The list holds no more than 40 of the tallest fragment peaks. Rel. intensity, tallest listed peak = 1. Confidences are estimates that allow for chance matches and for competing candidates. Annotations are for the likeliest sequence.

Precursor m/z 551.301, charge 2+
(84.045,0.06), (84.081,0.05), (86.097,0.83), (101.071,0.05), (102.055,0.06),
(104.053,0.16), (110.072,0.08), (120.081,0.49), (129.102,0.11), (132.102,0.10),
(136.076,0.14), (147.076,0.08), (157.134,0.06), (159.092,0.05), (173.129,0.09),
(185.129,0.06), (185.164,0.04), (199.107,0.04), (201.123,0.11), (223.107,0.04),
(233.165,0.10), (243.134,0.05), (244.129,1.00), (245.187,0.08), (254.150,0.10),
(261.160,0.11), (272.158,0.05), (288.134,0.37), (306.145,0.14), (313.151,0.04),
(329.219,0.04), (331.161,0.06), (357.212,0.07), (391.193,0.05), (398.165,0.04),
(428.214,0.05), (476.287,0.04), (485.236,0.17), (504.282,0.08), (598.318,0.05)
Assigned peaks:
y1: 147.076
y3: 331.161
y4: 428.214
y5: 485.236
y6: 598.318
b3: 244.129
b4: 357.212
b5: 504.282
y3-H2O: 313.151
a4: 329.219
a5: 476.287
int. IF-CO: 233.165
int. IF: 261.160
Imm-Q-NH3: 84.045
Imm-L/I: 86.097
Imm-Q: 101.071
Imm-F: 120.081
Shortlist:
#1 SGVIFIGPSPQ 99%
Modifications: none
Molecular formula: C51H80N12O15
Calculated monoisotopic mass: 1100.5866 Da
Intensity explained: 62%
Bond coverage: 7 of 10
Measured neutral mass: 1100.587 Da
Specificity: one end was not made by the enzyme

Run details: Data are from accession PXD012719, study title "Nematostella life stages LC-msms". Sample origin: Nematostella vectensis. The digesting enzyme was trypsin. The peptide ions were fragmented by HCD; the mass spectrometer was Q Exactive.